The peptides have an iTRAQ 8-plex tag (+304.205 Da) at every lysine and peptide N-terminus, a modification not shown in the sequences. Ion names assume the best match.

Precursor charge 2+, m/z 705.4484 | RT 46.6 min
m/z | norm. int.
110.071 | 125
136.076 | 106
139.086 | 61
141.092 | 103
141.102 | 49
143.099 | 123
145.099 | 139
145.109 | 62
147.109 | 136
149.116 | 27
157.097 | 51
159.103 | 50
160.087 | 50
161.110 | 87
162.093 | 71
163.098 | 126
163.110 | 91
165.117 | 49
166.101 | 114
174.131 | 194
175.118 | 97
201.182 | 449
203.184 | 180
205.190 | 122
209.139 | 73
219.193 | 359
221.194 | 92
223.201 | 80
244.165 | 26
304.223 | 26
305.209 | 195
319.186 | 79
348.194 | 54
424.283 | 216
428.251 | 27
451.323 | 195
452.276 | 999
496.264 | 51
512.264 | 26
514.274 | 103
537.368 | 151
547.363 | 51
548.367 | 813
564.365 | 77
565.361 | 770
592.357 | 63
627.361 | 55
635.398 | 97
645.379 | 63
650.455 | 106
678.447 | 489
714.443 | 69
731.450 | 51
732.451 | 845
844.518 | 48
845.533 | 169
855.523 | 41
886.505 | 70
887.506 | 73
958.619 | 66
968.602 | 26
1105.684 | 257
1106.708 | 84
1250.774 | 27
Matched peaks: y(2) (548.367), y(3) (635.398), y(4) (732.451), y(5) (845.533), y(6) (958.619), b(1) (452.276), b(2) (565.361), b(3) (678.447), y(4)-H2O (714.443), b(5)-H2O (844.518), a(1) (424.283), a(2) (537.368), a(3) (650.455), tag ion (305.209)
Candidates:
  FIIPSPK, probability 99%
Modifications: only the fixed ones
Calculated mass: 1408.8903 Da
Error: -5.7 ppm
Explained intensity: 51%
Bond coverage: 5 of 6
Protein match: Apolipoprotein B (APOB, E1BNR0)
Observed mass: 1408.882 Da
Order not shown by the fragments: P6-K7

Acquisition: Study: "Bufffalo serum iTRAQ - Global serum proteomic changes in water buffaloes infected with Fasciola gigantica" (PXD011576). Source organism: Bos taurus. Recorded for this sample: material: serum; extract: abundant protein depletion (ProteoMiner), tryptic peptides. The digest was prepared with trypsin. Spectra from LTQ Orbitrap, fragmentation method HCD.